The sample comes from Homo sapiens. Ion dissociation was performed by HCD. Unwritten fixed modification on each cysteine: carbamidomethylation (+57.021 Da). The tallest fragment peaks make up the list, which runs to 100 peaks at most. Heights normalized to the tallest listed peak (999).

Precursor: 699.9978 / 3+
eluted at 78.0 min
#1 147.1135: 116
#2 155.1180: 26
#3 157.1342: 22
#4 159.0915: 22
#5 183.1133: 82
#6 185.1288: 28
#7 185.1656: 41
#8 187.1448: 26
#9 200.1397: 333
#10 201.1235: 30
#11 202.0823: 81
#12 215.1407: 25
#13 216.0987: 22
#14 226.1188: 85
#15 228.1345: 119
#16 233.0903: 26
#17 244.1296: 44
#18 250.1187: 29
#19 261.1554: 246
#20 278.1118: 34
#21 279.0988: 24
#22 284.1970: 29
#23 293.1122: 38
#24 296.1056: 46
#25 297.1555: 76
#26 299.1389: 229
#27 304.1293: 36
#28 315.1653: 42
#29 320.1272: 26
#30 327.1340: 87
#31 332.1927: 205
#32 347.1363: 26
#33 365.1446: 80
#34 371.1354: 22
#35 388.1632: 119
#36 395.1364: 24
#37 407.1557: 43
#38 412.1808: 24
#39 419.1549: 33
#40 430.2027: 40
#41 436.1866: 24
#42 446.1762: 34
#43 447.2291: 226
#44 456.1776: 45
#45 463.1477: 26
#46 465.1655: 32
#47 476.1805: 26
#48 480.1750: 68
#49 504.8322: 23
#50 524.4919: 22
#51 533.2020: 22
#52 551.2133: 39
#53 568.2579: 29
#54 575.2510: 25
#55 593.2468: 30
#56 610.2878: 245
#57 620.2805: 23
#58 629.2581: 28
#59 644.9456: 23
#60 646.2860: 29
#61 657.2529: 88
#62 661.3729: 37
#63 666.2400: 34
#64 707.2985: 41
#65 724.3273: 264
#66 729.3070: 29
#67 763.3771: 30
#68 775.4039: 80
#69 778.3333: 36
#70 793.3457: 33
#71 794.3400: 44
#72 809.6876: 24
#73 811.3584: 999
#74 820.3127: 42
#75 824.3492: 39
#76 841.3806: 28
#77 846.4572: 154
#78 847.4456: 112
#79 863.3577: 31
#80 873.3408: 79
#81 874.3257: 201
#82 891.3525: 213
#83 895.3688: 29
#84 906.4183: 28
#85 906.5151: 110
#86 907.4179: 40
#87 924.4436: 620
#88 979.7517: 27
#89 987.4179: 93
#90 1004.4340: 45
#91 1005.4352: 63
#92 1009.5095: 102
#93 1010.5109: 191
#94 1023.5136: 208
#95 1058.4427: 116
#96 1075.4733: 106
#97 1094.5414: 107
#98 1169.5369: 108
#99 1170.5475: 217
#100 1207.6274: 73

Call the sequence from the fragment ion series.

Converting the precursor at m/z 699.9978 (3+) to neutral mass gives 2096.972 Da.

y ions read from the C-terminal end; the starting point is water plus a proton (19.018):
y1 147.1135: +128.0957 = K
y2 261.1554: +114.0419 = N
y3 332.1927: +71.0373 = A
y5 610.2878: +278.0951 = perhaps D + Y, or F + M, or M + M(+15.99) (order unknown)
y6 724.3273: +114.0395 = N
y7 811.3584: +87.0311 = S
y8 924.4436: +113.0852 = L/I
y9 1023.5136: +99.0700 = V
y10 1094.5414: +71.0278 = A
y11 1207.6274: +113.0860 = L/I
End of the y ladder to MH+: 890.35 = an unresolved gap

Reading the b ions from the N-terminus, with a proton (1.007) as the start:
b2 327.1340: +326.1267 = tentatively Y + Y
b3 456.1776: +129.0436 = E
b5 657.2529: +201.0753 = perhaps N + S (order unknown)
b6 820.3127: +163.0598 = Y
b7 891.3525: +71.0398 = A
b8 1004.4340: +113.0815 = L/I
b9 1075.4733: +71.0393 = A

What the steps support is {326.1267}E{201.0753}YALAVLSN{278.0951}ANK; they leave the rest open. Mass does not tell L from I, so L stands for either.

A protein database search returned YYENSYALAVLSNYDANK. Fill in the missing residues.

Gap 326.1267 -> YY (326.127)
Gap 201.0753 -> NS (201.075)
Gap 278.0951 -> YD (278.090)
The whole peptide comes to 2096.969 Da, against 2096.972 measured.

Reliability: confident
Peak labels: y1+ = 147.1135, y2+ = 261.1554, y3+ = 332.1927, y5+ = 610.2878, y6+ = 724.3273, y7+ = 811.3584, y8+ = 924.4436, y9+ = 1023.5136, y10+ = 1094.5414, y11+ = 1207.6274, b2+ = 327.1340, b3+ = 456.1776, b5+ = 657.2529, b6+ = 820.3127, b7+ = 891.3525, b8+ = 1004.4340, b9+ = 1075.4733, y2-NH3+ = 244.1296, y3-NH3+ = 315.1653, y6-NH3+ = 707.2985, y7-H2O+ = 793.3457, y7-NH3+ = 794.3400, y8-NH3+ = 907.4179, b7-H2O+ = 873.3408, b7-NH3+ = 874.3257, b8-NH3+ = 987.4179, b9-NH3+ = 1058.4427, a2+ = 299.1389, a5+ = 629.2581, a7+ = 863.3577, internal-AL-CO = 157.1342, internal-LS-H2O = 183.1133, internal-AL = 185.1288, internal-LS = 201.1235, internal-NS = 202.0823, internal-NY-CO = 250.1187, internal-NY = 278.1118, internal-YD = 279.0988, internal-LAV = 284.1970, internal-YE = 293.1122, internal-NSY-H2O = 347.1363, internal-NSY = 365.1446, internal-YEN = 407.1557, internal-SNYD = 480.1750